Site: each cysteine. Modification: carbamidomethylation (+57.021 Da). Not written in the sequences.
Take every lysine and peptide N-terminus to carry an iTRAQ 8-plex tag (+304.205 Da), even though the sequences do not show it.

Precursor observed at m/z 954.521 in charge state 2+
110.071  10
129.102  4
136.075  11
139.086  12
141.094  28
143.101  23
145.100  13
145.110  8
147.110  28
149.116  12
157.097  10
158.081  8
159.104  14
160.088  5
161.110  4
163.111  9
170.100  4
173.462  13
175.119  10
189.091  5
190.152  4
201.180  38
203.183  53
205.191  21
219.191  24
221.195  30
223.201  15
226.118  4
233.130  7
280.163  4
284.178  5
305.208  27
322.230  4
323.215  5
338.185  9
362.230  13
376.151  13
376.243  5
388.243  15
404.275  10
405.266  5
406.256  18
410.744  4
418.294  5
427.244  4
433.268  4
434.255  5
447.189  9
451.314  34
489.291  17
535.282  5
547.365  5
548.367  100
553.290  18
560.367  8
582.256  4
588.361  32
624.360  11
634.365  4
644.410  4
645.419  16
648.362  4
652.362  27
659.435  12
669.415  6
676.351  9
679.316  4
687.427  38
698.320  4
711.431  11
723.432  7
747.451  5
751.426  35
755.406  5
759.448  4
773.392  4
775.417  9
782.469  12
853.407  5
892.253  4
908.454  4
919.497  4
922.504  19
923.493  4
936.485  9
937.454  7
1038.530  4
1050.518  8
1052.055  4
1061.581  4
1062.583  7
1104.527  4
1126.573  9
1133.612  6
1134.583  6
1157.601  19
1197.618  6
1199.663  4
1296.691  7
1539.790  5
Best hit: TM[+15.9949]VVPYDAYPK
Probability correct: 99%
Formula: C74[13C]14H138N18[15N]2O24S
Monoisotopic mass: 1907.0324 Da
Backbone bonds with an ion: 8 of 10
Precursor neutral mass: 1907.027 Da
Cleavage: one end was not made by the enzyme
Order taken from the database: P5-D7
Assigned peaks:
- 451.314: y(1)
- 548.367: y(2)
- 711.431: y(3)
- 782.469: y(4)
- 1157.601: y(7)
- 406.256: b(1)
- 553.290: b(2)
- 652.362: b(3)
- 751.426: b(4)
- 1126.573: b(7)
- 1197.618: b(8)
- 489.291: b(2)-CH4SO
- 535.282: b(2)-H2O
- 588.361: b(3)-CH4SO
- 634.365: b(3)-H2O
- 687.427: b(4)-CH4SO
- 1133.612: b(8)-CH4SO
- 624.360: a(3)
- 723.432: a(4)
- 136.075: imm Y

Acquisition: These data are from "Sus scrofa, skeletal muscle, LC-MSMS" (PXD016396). Material from Sus scrofa domesticus was analysed. Conditions of this sample: run type: fraction series; strain: Duroc x Landrace x Large White crossbred; material: longissimus dorsi skeletal muscle; multiplexed diets: control (1.31% lysine), lysine deficiency (0.83% lysine), lysine rescue, pooled reference; fraction: 14. Protease: trypsin. How were the spectra acquired? On Orbitrap Fusion, using HCD.